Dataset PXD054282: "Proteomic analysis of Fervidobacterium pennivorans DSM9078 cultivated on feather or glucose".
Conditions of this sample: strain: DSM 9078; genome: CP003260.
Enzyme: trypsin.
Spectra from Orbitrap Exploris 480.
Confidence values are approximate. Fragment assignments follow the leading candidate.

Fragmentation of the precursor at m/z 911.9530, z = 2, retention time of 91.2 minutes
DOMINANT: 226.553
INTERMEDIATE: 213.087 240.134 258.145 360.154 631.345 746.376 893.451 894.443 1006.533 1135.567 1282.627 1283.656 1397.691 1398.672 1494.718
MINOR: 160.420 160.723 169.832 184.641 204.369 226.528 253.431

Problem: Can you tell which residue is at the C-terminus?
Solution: R, arginine.

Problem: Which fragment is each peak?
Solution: y5+ (631.345), y6+ +D (746.376), y7+ +F (893.451), y8+ +L (1006.533), y9+ +E (1135.567), y10+ +F (1282.627), y11+ +D (1397.691), y12+ +P (1494.718), b3+ +GSI (258.145), b3-H2O+ (240.134), int. PD (213.087), int. PDF (360.154)

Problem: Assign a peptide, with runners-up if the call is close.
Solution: GSIAPDFELFDTNLQR
Confidence: 0.99

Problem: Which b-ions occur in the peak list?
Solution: b3.

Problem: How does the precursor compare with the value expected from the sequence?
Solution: Theory gives m/z 911.9521; the error is then +0.9 ppm.